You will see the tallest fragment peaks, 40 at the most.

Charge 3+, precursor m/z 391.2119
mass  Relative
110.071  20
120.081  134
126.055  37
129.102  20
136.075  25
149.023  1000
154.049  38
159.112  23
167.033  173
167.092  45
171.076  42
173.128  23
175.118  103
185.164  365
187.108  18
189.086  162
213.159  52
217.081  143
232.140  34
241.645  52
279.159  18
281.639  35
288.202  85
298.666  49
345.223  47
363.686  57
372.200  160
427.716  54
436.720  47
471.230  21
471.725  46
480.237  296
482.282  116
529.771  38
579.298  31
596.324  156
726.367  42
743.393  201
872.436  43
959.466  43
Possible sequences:
#1 LVSEFNH(+57.02)IR | likely
Measured neutral mass: 1170.614 Da
Fragment annotation: 110.071 Imm-H, 120.081 Imm-F, 159.112 internal VS-CO, 175.118 y_1+, 185.164 a_2+, 187.108 internal VS, 189.086 internal SE-CO, 213.159 b_2+, 217.081 internal SE, 241.645 y_3++, 288.202 y_2+, 298.666 y_4++, 363.686 y_5-NH3++, 372.200 y_5++, 427.716 y_6-H2O++, 436.720 y_6++, 471.230 y_7-H2O++, 471.725 y_7-NH3++, 480.237 y_7++, 482.282 y_3+, 529.771 y_8++, 579.298 y_4-NH3+, 596.324 y_4+, 726.367 y_5-NH3+, 743.393 y_5+, 872.436 y_6+, 959.466 y_7+

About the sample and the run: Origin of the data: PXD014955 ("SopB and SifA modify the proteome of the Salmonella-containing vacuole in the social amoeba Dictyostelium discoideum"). Organisms in this study: Dictyostelium discoideum and Salmonella enterica subsp. enterica serovar Typhimurium str. 14028S. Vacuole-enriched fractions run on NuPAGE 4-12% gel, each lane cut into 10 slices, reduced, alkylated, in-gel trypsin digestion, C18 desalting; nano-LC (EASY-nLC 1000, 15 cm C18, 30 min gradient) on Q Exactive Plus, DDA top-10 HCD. The sample: fraction: gel slice 7. Digested with trypsin. The technique used to fragment the peptides was HCD.